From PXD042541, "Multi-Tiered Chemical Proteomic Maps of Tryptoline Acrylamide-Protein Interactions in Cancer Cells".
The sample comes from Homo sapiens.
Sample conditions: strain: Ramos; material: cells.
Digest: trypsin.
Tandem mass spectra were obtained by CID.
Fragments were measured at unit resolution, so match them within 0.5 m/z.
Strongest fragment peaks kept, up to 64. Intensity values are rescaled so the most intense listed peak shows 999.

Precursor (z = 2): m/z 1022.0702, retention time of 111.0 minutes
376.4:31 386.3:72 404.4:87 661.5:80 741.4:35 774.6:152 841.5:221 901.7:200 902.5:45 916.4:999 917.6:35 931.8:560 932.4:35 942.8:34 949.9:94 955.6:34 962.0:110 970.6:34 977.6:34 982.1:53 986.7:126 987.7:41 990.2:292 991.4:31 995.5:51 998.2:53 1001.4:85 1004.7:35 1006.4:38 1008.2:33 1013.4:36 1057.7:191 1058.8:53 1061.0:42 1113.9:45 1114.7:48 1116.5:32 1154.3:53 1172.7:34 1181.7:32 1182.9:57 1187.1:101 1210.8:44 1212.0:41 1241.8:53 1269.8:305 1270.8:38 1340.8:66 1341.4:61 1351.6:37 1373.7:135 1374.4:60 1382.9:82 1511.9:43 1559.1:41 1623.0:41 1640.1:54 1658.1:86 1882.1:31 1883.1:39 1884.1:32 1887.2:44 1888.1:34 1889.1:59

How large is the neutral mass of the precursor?
(m/z − 1.00728) × 2 = 2042.126 Da.

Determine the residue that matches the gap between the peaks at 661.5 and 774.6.
They sit 113.1 apart, and that matches leucine or isoleucine (L/I) (residue mass 113.1).

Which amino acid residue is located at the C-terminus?
Residue: arginine (R).

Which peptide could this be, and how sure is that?
(+304.21)-VQELPDSGALMLVPNR
Estimated confidence: secure

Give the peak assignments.
a1+ = 376.4; y3+ = 386.3; b1+ = 404.4; b3+ = 661.5; b4+ = 774.6; y9+ = 970.6; b6+ = 986.7; b6+ 13C = 987.7; p-H2O++ = 1013.4; y10+ = 1057.7; y10+ 13C = 1058.8; y11+ = 1172.7; y12+ = 1269.8; y12+ 13C = 1270.8; y13+ = 1382.9; y14+ = 1511.9; y15-NH3+ = 1623.0; b13+ = 1658.1

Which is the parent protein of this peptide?
AP-4 complex subunit beta-1 (AP4B1, Q9Y6B7), residues 609 to 624.

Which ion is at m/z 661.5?
The signal at m/z 661.5 corresponds to b3+, namely the first 3 residues (VQE), charge 1+.